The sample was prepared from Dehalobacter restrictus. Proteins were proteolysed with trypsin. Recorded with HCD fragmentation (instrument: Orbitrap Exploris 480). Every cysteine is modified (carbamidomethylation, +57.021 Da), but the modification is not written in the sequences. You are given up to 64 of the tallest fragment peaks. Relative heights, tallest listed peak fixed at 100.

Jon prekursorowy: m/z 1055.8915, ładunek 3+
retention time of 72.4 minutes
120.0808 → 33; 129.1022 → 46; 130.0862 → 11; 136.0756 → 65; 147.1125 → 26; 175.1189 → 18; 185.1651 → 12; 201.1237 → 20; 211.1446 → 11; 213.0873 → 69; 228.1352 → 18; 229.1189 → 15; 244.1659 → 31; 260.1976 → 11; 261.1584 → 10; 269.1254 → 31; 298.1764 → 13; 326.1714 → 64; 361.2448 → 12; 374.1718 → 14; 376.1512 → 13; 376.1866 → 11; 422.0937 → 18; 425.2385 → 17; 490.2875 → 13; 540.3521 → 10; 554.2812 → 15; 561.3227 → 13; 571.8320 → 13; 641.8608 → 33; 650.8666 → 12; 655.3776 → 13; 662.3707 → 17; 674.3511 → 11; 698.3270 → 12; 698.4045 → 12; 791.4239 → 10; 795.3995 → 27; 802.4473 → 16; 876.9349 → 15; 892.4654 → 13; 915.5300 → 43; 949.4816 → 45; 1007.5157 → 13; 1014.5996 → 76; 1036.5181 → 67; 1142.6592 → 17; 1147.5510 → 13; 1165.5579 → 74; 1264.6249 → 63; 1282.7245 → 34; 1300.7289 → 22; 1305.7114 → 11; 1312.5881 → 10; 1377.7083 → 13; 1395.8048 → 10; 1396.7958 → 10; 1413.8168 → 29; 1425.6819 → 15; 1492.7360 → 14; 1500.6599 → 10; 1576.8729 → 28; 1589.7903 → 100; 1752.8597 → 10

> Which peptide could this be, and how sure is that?
1. KLGQIDFLVQGTLYPDIVESGTETAETIK (confident, 99%)

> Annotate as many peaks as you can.
immonium F 120.0808 | y(1)-H2O 129.1022 | y(1)-NH3 130.0862 | immonium Y 136.0756 | y(1) 147.1125 | internal-ID-CO 201.1237 | internal-PD 213.0873 | internal-VQ 228.1352 | internal-ID 229.1189 | y(2) 260.1976 | internal-FL 261.1584 | internal-PDI 326.1714 | y(3) 361.2448 | internal-YPD 376.1512 | internal-IDF 376.1866 | internal-PDIV 425.2385 | y(4) 490.2875 | b(5) 540.3521 | internal-PDIVE 554.2812 | y(5) 561.3227 | b(10)^2 571.8320 | b(12)-H2O^2 641.8608 | b(12)^2 650.8666 | b(6) 655.3776 | y(6) 662.3707 | b(13)-H2O^2 698.4045 | y(7) 791.4239 | y(15)^2 795.3995 | b(7) 802.4473 | y(16)^2 876.9349 | y(8) 892.4654 | b(8) 915.5300 | y(9) 949.4816 | b(9) 1014.5996 | y(10) 1036.5181 | b(10) 1142.6592 | y(11)-H2O 1147.5510 | y(11) 1165.5579 | y(12) 1264.6249 | b(12)-H2O 1282.7245 | b(12) 1300.7289 | y(13) 1377.7083 | b(13)-H2O 1395.8048 | b(13)-NH3 1396.7958 | b(13) 1413.8168 | y(14) 1492.7360 | b(14) 1576.8729 | y(15) 1589.7903 | y(16) 1752.8597

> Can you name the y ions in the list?
y1, y2, y3, y4, y5, y6, y7, y8, y9, y10, y11, y12, y13, y14, y15 and y16.